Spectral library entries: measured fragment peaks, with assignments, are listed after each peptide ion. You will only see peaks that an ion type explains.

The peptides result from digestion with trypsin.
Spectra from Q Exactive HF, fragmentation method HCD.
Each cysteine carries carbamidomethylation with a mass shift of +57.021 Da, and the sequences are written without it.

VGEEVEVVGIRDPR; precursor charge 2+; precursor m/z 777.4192
158.092   0.02 [y1-NH3]
175.119   0.19 [y1]
187.071   0.01 [int GE]
254.161   0.03 [y2-H2O]
255.144   0.05 [y2-NH3]
272.171   1.00 [y2]
286.139   0.01 [b3]
316.114   0.01 [int GEE]
415.182   0.02 [b4]
643.293   0.02 [b6]
742.362   0.01 [b7]
1167.631   0.01 [b11]
1264.652   0.01 [b12-H2O]
1282.664   0.61 [b12]
Est. probability: 99%

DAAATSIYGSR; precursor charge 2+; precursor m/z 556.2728
158.092   0.05 [y1-NH3]
159.076   0.73 [a2]
171.077   0.04 [int TS-H2O]
173.092   0.06 [int AT]
173.128   0.04 [int SI-CO]
175.119   0.13 [y1]
187.071   1.00 [b2]
189.087   0.02 [int TS]
201.123   0.03 [int SI]
214.117   0.01 [int AAA]
226.119   0.03 [int AAT-H2O]
230.114   0.02 [a3]
240.097   0.04 [b3-H2O]
244.129   0.04 [int AAT]
245.125   0.03 [y2-NH3]
258.108   0.66 [b3]
262.151   0.02 [y2]
302.143   0.06 [y3-NH3]
319.172   0.16 [y3]
329.146   0.12 [b4]
383.198   0.03 [y7-H2O 2+]
418.716   0.06 [y8-H2O 2+]
430.192   0.01 [b5]
465.209   0.13 [y4-NH3]
482.236   0.41 [y4]
499.211   0.02 [b6-H2O]
578.294   0.01 [y5-NH3]
595.319   0.20 [y5]
682.351   0.54 [y6]
765.392   0.04 [y7-H2O]
783.398   0.72 [y7]
836.425   0.11 [y8-H2O]
854.436   0.50 [y8]
925.473   0.23 [y9]
Est. probability: 99%

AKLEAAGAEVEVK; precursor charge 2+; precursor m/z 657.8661
183.113   0.28 [b2-NH3]
200.103   0.18 [int AAG]
200.139   1.00 [b2]
201.123   0.24 [int EV-CO]
229.119   0.20 [int EV]
246.181   0.51 [y2]
295.212   0.60 [b3-H2O]
313.223   0.49 [b3]
314.171   0.17 [int LEA]
329.146   0.16 [int EAAG]
357.176   0.19 [int GAEV]
357.214   0.29 [y3-H2O]
375.225   0.21 [y3]
442.267   0.15 [b4]
474.293   0.38 [y4]
603.328   0.20 [y5]
674.370   0.16 [y6]
731.395   0.56 [y7]
802.429   0.50 [y8]
841.443   0.21 [b9]
873.468   0.79 [y9]
1002.511   0.60 [y10]
1069.547   0.17 [b11]
1115.593   0.67 [y11]
Est. probability: 99%

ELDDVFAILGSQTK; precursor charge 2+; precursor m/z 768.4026
157.133   0.10 [int AI-CO]
185.128   0.14 [int AI]
187.108   0.17 [int DV-CO]
199.181   0.10 [int IL-CO]
201.124   0.15 [int LD-CO]
215.104   0.09 [int DV]
215.139   1.00 [a2]
216.099   0.13 [int SQ]
219.112   0.18 [int FA]
225.123   0.50 [b2-H2O]
227.175   0.06 [int IL]
229.118   0.14 [int LD]
230.150   0.09 [y2-H2O]
231.061   0.33 [int DD]
243.133   0.20 [b2]
247.144   0.11 [int VF]
248.160   0.32 [y2]
330.129   0.20 [int DDV]
332.197   0.15 [int FAI]
340.150   0.41 [b3-H2O]
344.143   0.21 [int LDD]
358.210   0.19 [y3-H2O]
359.192   0.19 [y3-NH3]
374.168   0.12 [int GSQT]
376.219   0.15 [y3]
455.177   0.62 [b4-H2O]
463.251   0.34 [y4]
473.184   0.20 [b4]
520.272   0.87 [y5]
554.244   0.29 [b5-H2O]
615.341   0.11 [y6-H2O]
633.356   0.95 [y6]
746.441   0.51 [y7]
817.477   0.65 [y8]
946.540   0.09 [y9-H2O]
964.545   0.85 [y9]
1063.604   0.06 [y10]
1178.640   0.10 [y11]
1293.674   0.12 [y12]
Est. probability: 99%

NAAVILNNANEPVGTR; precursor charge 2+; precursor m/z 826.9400
158.092   0.13 [a2]
169.060   0.06 [b2-NH3]
171.113   0.04 [int AV]
175.119   0.14 [y1]
185.165   0.05 [int VI-CO]
186.087   0.63 [b2]
197.128   0.04 [int PV]
213.159   0.04 [int VI]
228.134   0.05 [int LN]
229.128   0.17 [a3]
239.113   0.05 [b3-H2O]
240.097   0.10 [b3-NH3]
242.149   0.06 [int AAV]
257.124   1.00 [b3]
284.197   0.04 [int AVI]
328.197   0.06 [a4]
333.188   0.14 [y3]
339.166   0.06 [b4-NH3]
356.193   0.53 [b4]
452.250   0.04 [b5-NH3]
469.276   0.14 [b5]
512.282   0.08 [y5-NH3]
529.309   0.46 [y5]
658.351   0.07 [y6]
772.394   0.14 [y7]
843.432   0.15 [y8]
940.439   0.03 [y9-NH3]
957.472   0.20 [y9]
1054.492   0.10 [y10-NH3]
1071.517   0.52 [y10]
1167.576   0.08 [y11-NH3]
1184.601   0.60 [y11]
1280.658   0.08 [y12-NH3]
1297.685   0.58 [y12]
1396.755   0.16 [y13]
1467.791   0.04 [y14]
Est. probability: 99%